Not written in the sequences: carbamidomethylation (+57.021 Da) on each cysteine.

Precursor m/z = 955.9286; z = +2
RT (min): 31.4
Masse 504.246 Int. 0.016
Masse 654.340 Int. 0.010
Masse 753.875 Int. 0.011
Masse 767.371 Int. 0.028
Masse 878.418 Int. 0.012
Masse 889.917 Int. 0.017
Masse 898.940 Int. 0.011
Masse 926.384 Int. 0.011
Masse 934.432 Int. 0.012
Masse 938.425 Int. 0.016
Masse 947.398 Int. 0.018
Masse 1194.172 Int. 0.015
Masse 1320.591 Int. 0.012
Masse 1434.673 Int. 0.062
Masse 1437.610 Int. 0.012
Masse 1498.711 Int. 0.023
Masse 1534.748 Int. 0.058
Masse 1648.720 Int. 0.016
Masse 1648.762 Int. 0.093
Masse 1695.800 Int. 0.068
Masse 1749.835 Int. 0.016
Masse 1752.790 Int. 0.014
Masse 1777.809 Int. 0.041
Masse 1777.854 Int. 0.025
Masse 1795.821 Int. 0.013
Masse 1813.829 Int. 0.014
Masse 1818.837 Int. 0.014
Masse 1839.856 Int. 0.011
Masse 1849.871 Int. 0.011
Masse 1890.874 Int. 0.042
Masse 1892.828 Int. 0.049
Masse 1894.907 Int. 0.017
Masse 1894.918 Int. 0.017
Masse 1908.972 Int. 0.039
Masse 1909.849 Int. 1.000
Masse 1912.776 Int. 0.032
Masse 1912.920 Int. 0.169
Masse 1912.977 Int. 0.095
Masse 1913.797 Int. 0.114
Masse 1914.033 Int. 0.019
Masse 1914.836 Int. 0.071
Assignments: b12^2+ (767.371), p-NH3^2+ (947.398), b11 (1434.673), b13 (1648.762), b14 (1777.809)
Best match: LKCEFRQDDIEVDED [0.90]
Intensity explained: 10%
Bond coverage: 4 of 14
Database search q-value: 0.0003
Source protein: Uncharacterized protein (D1631_02955, A0A3M7LFL7)
Residues: 139-153
Precursor neutral mass: 1909.843 Da

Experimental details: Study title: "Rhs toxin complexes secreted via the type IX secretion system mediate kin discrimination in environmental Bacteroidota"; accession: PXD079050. Species of origin: Chryseobacterium nematophagum. The sample: material: culture supernatant (secreted proteins); time: overnight culture; extract: TCA precipitation. Proteolysis: trypsin. Instrument used: timsTOF HT.